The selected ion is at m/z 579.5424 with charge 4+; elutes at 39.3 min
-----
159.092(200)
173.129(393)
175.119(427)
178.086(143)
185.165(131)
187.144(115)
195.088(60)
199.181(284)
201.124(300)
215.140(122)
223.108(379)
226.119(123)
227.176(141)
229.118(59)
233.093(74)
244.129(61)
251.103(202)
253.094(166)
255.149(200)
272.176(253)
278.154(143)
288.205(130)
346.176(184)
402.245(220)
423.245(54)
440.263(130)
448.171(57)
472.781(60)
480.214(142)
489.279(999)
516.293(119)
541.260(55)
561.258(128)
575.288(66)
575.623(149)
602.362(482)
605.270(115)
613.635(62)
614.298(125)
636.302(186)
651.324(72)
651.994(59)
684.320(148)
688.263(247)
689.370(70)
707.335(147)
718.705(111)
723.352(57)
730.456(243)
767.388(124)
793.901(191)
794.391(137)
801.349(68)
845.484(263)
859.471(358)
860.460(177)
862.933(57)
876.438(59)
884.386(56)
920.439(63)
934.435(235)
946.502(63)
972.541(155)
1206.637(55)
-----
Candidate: YSLLDHGEGHFDVDKLSGAVR, secure, 99%
Mods: none; Precursor mass error: +2.7 ppm; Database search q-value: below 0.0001; Source protein: FAT atypical cadherin 1 (Fat1, A0A1L1SQU7); Organism: Mus musculus
Marked peaks: 175.12 (y1) | 223.11 (a2) | 233.09 (b2-H2O) | 251.10 (b2) | 346.18 (b3-H2O) | 402.25 (y4) | 423.25 (y8++) | 472.78 (y9++) | 489.28 (y5) | 575.29 (y16+++) | 602.36 (y6) | 613.64 (y17+++) | 651.32 (y18+++) | 730.46 (y7) | 793.90 (y15++) | 845.48 (y8) | 1206.64 (y11)

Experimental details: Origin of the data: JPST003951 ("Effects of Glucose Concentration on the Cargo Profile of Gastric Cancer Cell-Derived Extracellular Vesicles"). Biological source: Mus musculus. Recorded for this sample: strain: GAN-KP gastric cancer cells; material: extracellular vesicles from conditioned medium. Protease for the digest: trypsin. The instrument in this experiment was Q Exactive.